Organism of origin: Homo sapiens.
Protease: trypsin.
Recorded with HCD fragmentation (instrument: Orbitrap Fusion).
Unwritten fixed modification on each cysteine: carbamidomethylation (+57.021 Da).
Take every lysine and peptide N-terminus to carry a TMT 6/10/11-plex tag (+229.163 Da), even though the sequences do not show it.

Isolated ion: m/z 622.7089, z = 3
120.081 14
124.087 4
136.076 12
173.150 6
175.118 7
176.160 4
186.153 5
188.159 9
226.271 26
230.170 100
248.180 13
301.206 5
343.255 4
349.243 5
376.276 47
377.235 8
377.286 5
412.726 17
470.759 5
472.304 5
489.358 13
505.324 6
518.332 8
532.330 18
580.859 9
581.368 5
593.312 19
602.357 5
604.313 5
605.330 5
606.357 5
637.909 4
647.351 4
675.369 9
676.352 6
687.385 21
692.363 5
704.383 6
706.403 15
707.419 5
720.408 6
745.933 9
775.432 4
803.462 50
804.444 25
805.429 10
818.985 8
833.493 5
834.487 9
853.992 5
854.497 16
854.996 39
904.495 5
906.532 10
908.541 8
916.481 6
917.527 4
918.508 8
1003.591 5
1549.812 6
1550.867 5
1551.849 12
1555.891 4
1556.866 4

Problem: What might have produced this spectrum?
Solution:
* FSEIKPGCLK, 0.99

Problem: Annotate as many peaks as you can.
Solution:
y1 376.276
y2 489.358
y5 803.462
b1 377.235
b3 593.312
b4 706.403
b5^2 532.330
b6^2 580.859
b9^2 745.933
a1 349.243
imm(F) 120.081
cleaved tag 230.170

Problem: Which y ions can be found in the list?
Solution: y1, y2 and y5.

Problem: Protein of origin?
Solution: NEDD4-binding protein 2 (N4BP2, Q86UW6), residues 1757 to 1766.

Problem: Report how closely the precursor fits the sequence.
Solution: From the calculated m/z, 622.7091, an error of -0.2 ppm follows.

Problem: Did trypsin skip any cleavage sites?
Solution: Count: 0.